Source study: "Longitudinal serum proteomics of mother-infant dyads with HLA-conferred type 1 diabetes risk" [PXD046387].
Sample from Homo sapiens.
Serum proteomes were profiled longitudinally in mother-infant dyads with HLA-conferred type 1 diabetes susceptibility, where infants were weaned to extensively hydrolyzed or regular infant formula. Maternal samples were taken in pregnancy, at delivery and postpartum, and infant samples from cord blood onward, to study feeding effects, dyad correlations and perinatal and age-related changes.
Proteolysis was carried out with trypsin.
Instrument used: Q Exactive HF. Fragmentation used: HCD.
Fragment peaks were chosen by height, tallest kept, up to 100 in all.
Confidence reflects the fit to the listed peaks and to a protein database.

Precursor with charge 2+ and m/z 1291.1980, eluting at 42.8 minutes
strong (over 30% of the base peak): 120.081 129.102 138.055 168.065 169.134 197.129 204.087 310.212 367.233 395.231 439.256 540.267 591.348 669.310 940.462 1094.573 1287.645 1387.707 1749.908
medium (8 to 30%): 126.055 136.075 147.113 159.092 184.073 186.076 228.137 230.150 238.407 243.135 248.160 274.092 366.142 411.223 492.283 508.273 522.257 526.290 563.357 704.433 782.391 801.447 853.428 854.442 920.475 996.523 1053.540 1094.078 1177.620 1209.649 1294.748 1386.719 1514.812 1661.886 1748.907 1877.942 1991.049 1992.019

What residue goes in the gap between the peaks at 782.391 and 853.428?
The step is 71.037; alanine (A) has residue mass 71.037 and matches it.

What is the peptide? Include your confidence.
(-17.03)-QGLLPVLESFKVSFLSALEEYTK 99%

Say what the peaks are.
147.113 y1, 248.160 y2, 411.223 y3, 540.267 y4, 669.310 y5, 782.391 y6, 853.428 y7, 940.462 y8, 1053.540 y9, 1287.645 y11, 1386.719 y12, 1514.812 y13, 1661.886 y14, 1748.907 y15, 1877.942 y16, 1991.049 y17, 1094.078 y19++, 395.231 b4, 492.283 b5, 591.348 b6, 704.433 b7, 1294.748 b12, 129.102 y1-H2O, 230.150 y2-H2O, 522.257 y4-H2O, 367.233 a4, 563.357 a6, 169.134 internal PV-CO, 197.129 internal PV, 243.135 internal LE, 310.212 internal LPV, 439.256 internal PVLE, 526.290 internal PVLES, 120.081 immonium F, 136.075 immonium Y, 1094.573 y19++ 13C, 1749.908 y15 13C

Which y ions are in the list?
y1, y2, y3, y4, y5, y6, y7, y8, y9, y11, y12, y13, y14, y15, y16, y17 and y19.

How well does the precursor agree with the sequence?
The theoretical value, m/z 1291.1936, yields a relative error of +3.4 ppm.

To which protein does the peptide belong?
Apolipoprotein A-I (APOA1, P02647), residues 240 to 262.